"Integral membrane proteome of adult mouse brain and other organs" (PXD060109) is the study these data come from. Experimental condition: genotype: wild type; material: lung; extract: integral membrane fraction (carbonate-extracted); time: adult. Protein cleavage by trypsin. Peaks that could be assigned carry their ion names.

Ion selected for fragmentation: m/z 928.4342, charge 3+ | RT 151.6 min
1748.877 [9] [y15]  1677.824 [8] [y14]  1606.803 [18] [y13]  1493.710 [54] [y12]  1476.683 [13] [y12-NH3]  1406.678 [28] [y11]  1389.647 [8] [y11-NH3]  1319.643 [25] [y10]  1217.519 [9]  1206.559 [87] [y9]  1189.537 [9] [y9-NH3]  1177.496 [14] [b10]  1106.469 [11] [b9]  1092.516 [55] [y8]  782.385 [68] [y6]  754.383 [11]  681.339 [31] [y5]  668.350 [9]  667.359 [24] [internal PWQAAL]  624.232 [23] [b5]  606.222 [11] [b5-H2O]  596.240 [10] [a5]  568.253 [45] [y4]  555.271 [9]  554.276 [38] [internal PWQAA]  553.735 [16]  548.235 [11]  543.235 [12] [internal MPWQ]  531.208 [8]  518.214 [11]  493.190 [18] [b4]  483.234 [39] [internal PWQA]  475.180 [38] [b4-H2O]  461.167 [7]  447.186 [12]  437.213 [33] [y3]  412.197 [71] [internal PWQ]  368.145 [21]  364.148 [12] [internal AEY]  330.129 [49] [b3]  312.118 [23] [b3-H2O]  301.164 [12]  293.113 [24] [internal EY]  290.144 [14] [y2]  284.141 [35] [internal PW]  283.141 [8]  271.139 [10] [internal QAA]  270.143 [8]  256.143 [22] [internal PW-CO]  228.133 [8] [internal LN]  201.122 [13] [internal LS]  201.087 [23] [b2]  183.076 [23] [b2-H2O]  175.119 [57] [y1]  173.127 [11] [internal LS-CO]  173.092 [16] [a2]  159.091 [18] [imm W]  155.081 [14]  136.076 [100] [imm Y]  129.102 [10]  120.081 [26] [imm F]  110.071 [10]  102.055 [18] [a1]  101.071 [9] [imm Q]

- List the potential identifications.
  EAEYMPWQAALSSLNYFTLMFDR, probability 99%

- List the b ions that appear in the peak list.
  b2, b3, b4, b5, b9 and b10.

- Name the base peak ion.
  At m/z 136.076 the ion is imm Y, which denotes the immonium ion of tyrosine.